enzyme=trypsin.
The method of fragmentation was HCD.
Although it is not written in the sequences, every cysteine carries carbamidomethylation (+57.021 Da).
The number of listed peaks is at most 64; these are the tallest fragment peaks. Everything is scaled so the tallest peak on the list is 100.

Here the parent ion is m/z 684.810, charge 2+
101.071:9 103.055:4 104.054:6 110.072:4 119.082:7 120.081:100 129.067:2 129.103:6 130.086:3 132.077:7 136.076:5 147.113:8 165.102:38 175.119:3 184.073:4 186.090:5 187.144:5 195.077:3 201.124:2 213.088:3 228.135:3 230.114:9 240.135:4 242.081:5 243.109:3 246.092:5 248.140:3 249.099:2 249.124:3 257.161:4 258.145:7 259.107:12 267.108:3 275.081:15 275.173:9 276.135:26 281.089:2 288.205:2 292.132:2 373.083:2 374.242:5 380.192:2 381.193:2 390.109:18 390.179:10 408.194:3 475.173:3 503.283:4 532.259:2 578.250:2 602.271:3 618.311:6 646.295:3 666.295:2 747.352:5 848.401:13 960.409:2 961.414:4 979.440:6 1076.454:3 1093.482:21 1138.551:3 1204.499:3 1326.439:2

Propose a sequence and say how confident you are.
FQNMTEDEVQK, probability 0.99

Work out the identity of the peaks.
101.071 = imm Q; 104.054 = imm M; 120.081 = imm F; 129.103 = y1-H2O+; 130.086 = y1-NH3+; 147.113 = y1+; 228.135 = int. VQ; 243.109 = int. QN; 246.092 = int. NM; 248.140 = a2+; 257.161 = y2-H2O+; 258.145 = y2-NH3+; 259.107 = b2-NH3+; 275.173 = y2+; 276.135 = b2+; 374.242 = y3+; 390.179 = b3+; 503.283 = y4+; 602.271 = y10-H2O++; 618.311 = y5+; 747.352 = y6+; 848.401 = y7+; 979.440 = y8+; 1093.482 = y9+; 1204.499 = b10-H2O+